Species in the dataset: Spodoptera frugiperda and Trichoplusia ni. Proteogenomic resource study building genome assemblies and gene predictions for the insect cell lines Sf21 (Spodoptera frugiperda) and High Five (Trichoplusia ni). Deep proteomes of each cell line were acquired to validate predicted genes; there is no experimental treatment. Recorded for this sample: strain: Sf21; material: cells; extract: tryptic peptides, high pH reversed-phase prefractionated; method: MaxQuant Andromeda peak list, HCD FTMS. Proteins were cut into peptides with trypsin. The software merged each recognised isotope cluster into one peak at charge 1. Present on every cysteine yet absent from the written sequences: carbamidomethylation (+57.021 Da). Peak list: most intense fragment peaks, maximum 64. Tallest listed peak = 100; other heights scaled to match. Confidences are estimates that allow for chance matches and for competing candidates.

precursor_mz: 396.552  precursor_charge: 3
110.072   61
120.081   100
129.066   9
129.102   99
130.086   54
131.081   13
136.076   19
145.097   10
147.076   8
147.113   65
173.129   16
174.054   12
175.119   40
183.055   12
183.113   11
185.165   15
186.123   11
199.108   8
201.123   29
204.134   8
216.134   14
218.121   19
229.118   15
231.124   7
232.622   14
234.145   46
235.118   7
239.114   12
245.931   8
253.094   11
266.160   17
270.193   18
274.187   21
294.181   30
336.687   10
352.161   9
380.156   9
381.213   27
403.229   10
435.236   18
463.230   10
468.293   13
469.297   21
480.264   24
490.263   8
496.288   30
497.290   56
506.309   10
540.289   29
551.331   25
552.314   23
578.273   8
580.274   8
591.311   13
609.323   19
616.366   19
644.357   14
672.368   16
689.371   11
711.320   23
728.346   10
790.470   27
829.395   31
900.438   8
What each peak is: 147.113: y1 | 234.145: y2 | 381.213: y3 | 609.323: y5 | 266.160: b2 | 129.102: y1-H2O | 130.086: y1-NH3 | 216.134: y2-H2O | 591.311: y5-H2O | 463.230: b4-NH3 | 352.161: internal-HDV | 110.072: imm(H) | 120.081: imm(F)
Peptide: KHDVVEVFSK
Confidence: 99%
Modifications: none
Chemical formula: C54H86N14O16
Monoisotopic mass: 1186.6346 Da
Matched intensity: 39%
Precursor neutral mass: 1186.634 Da